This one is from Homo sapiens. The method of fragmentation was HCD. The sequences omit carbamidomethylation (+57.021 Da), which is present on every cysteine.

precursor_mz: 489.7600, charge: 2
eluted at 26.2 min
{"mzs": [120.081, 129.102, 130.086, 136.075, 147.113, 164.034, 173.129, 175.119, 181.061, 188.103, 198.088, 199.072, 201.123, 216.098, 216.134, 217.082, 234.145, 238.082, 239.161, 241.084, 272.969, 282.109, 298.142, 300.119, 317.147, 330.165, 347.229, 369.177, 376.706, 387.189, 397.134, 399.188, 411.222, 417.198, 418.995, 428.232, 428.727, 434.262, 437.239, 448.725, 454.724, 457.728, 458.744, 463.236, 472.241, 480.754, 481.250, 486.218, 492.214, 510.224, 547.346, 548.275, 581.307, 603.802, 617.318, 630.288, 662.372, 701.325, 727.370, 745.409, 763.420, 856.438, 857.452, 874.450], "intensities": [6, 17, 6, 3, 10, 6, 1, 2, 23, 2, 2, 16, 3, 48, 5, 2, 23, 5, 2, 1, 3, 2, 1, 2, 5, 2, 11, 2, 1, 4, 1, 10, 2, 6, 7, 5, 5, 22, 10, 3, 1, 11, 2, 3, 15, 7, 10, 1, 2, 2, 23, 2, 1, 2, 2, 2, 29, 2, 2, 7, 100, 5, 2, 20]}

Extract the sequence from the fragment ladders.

The precursor, m/z 489.7600 with charge state 2+, has neutral mass 977.505 Da.

Here is the y series, read from the C-terminus and starting from water plus a proton (19.018):
y1 147.113: +128.095 = K
y2 234.145: +87.032 = S
y3 347.229: +113.084 = L/I
y4 434.262: +87.033 = S
y5 547.346: +113.084 = L/I
y6 662.372: +115.026 = D
y7 763.420: +101.048 = T
From the end of the y ladder to the whole peptide (MH+): 215.09 = possibly N + T, or Q + S

From the N-terminus, the b series, with one proton (1.007) as its origin:
b2 216.098: +215.091 = possibly N + T, or Q + S
b3 317.147: +101.049 = T

Result: [215.091]TDLSLSK, incomplete where a mass is shown. I and L are not distinguished.

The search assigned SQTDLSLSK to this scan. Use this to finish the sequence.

Gap 215.091 -> SQ (215.091)
The peptide's calculated mass is 977.503 Da.

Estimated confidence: firm
Annotated peaks: y1-H2O 129.102, y1-NH3 130.086, y1 147.113, int(LS-CO) 173.129, a2 188.103, b2-H2O 198.088, b2-NH3 199.072, int(LS) 201.123, b2 216.098, y2-H2O 216.134, int(TD) 217.082, y2 234.145, b3-NH3 300.119, b3 317.147, int(TDL) 330.165, y3 347.229, int(TDLS) 417.198, y4 434.262, y8-H2O(2+) 437.239, prec-H2O(2+) 480.754, prec-NH3(2+) 481.250, y5 547.346, y6 662.372, b7-H2O 727.370, y7-H2O 745.409, y7 763.420, y8-NH3 874.450